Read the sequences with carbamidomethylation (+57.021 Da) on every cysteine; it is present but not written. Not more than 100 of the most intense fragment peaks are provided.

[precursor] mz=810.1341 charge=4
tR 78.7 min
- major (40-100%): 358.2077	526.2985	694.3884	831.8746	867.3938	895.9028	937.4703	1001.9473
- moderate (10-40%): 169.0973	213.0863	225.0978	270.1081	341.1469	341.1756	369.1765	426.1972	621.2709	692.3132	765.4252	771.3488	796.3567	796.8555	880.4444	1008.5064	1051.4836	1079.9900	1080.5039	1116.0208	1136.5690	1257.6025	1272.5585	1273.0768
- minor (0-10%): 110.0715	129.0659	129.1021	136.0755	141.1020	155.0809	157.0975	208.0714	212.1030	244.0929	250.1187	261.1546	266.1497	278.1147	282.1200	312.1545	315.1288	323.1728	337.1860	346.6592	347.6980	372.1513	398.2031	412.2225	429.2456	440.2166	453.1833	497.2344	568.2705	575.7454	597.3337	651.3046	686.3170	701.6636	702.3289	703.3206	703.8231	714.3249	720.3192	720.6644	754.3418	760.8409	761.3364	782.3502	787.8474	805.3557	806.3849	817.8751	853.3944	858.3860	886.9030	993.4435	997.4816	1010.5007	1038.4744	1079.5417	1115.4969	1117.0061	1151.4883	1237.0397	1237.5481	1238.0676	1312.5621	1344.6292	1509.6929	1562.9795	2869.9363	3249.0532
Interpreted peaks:
261.1546: y_2 +NK
358.2077: y_3 +P
429.2456: y_4 +A
526.2985: y_5 +P
597.3337: y_6 +A
694.3884: y_7 +P
347.6980: y_7^2+
765.4252: y_8 +A
880.4444: y_9 +D
937.4703: y_10 +G
1008.5064: y_11 +A
1079.5417: y_12 +A
1136.5690: y_13 +G
1344.6292: y_29^2+
225.0978: b_2 +SH
282.1200: b_3 +G
453.1833: b_6 +GGG
621.2709: b_8 +PA
692.3132: b_9 +A
346.6592: b_9^2+
575.7454: b_13^2+
703.3206: b_15^2+ +VR
760.8409: b_16^2+ +D
796.3567: b_17^2+ +A
831.8746: b_18^2+ +A
867.3938: b_19^2+ +A
895.9028: b_20^2+ +G
1001.9473: b_22^2+ +PD
1051.4836: b_23^2+ +V
1079.9900: b_24^2+ +G
720.3192: b_24^3+
1115.4969: b_25^2+ +A
1237.0397: b_28^2+ +AGD
1272.5585: b_29^2+ +A
129.1021: y_1-H2O
341.1756: y_3-NH3
412.2225: y_4-NH3
787.8474: b_17-NH3^2+
858.3860: b_19-H2O^2+
886.9030: b_20-H2O^2+
993.4435: b_22-NH3^2+
1312.5621: b_30-NH3^2+
129.0659: AG internal
141.1020: PA-CO internal
155.0809: GP internal
157.0975: VG internal
169.0973: PA internal
212.1030: PN internal
213.0863: PD internal
244.0929: AGD internal
266.1497: PAP internal
270.1081: GPD internal
312.1545: PDV internal
315.1288: AAGD internal
337.1860: APAP internal
341.1469: AGPD internal
369.1765: GPDV internal
440.2166: PAAAE internal
110.0715: Imm-H
761.3364: b_16^2+ isotope
796.8555: b_17^2+ isotope
1237.5481: b_28^2+ isotope
Sequence: SHGGGGPAAAEEEVRDAAAGPDVGAAGDAPAPAPNK
P(correct): 99%
Other candidates: nothing close
Modified residues: none
Formula: C134H209N43O51
Calculated mass: 3236.5083 Da
Precursor error: -0.3 ppm
Matched intensity: 83%
Protein: Diacylglycerol O-acyltransferase 1 (DGAT1, O75907)
Order not shown by the fragments: S1-H2, A10-E13, V14-R15, P21-D22, N35-K36

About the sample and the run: Origin (species): Homo sapiens. Fragmentation by HCD.